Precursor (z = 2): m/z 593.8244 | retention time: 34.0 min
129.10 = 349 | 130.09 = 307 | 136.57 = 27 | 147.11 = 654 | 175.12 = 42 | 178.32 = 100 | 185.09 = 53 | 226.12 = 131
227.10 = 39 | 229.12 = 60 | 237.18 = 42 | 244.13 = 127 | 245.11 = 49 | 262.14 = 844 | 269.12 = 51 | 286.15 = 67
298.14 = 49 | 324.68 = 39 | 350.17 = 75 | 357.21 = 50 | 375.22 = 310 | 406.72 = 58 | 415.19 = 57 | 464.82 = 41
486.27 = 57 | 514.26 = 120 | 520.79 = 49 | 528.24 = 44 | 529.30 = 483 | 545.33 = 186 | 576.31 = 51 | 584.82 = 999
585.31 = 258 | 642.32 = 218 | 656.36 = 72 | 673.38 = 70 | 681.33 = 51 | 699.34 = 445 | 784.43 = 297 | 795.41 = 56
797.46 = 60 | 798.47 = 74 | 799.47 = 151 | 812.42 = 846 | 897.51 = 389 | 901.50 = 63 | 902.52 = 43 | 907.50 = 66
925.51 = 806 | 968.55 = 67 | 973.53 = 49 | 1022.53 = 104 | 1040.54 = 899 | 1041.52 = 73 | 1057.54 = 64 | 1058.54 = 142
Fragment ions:
147.11  y1
262.14  y2
375.22  y3
545.33  y5
673.38  y6
901.50  y8
529.30  y9++
286.15  b2
415.19  b3
514.26  b4
642.32  b5
699.34  b6
350.17  b6++
812.42  b7
406.72  b7++
925.51  b8
1040.54  b9
129.10  y1-H2O
130.09  y1-NH3
244.13  y2-H2O
245.11  y2-NH3
357.21  y3-H2O
656.36  y6-NH3
520.79  y9-NH3++
269.12  b2-NH3
681.33  b6-H2O
795.41  b7-NH3
907.50  b8-H2O
1022.53  b9-H2O
486.27  a4
784.43  a7
897.51  a8
584.82  precursor-H2O++
585.31  precursor-NH3++
229.12  int. EV
Sequence: EREVQGLLDK
Probability: 99%
Modified residues: none | Error: -0.9 ppm | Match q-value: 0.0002 | Order not fixed by the main ion series: none

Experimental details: Organisms in this study: Yarrowia lipolytica and Rhodotorula toruloides. Conditions of this sample: strain: IFO0880; material: cells; method: label-free data-dependent acquisition, Orbitrap Fusion Lumos. Digestion of the proteins employed trypsin. Fragmented by HCD.